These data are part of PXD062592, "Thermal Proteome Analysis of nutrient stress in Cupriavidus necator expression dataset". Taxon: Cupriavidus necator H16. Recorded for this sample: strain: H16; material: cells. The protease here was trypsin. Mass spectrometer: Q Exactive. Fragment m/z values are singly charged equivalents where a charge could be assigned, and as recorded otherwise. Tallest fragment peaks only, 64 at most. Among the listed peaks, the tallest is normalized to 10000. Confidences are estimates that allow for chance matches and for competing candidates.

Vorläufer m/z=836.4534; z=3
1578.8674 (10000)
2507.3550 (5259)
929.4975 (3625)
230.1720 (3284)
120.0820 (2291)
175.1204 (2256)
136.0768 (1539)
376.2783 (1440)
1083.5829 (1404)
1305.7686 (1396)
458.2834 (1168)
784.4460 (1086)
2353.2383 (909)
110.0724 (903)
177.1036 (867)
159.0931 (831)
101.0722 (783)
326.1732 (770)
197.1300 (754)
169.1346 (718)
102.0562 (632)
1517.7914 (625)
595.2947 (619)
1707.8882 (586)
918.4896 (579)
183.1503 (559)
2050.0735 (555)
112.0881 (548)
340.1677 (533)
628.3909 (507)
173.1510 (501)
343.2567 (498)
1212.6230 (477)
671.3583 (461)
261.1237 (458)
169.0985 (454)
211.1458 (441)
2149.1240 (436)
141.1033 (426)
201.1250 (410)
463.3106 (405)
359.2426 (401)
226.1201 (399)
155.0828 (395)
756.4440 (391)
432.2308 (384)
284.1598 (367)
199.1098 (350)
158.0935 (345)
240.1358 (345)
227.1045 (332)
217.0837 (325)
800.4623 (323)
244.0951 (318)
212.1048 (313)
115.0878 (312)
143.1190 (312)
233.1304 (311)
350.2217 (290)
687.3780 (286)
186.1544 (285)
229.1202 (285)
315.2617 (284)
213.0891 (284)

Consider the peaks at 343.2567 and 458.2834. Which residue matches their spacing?
Gap: 115.0267 | Match: aspartate (D) | Residue mass: 115.0269

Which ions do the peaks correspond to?
175.1204: y1, 359.2426: y3, 687.3780: y6, 800.4623: y7, 1083.5829: y10, 1212.6230: y11, 2050.0735: y18, 343.2567: b1, 458.2834: b2, 628.3909: b4, 929.4975: b6, 1578.8674: b12, 1707.8882: b13, 2149.1240: b17, 158.0935: y1-NH3, 315.2617: a1, 2507.3550: prec, 155.0828: PG internal, 183.1503: PL-CO internal, 199.1098: EP-CO internal, 211.1458: PL internal, 213.0891: DP internal, 227.1045: EP internal, 326.1732: DPL internal, 101.0722: imm Q, 102.0562: imm E, 112.0881: imm R-NH3, 159.0931: imm W, 230.1720: cleaved tag

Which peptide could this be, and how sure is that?
(tmt)-IDGLWDPLREPGEIAQEIAR, 0.99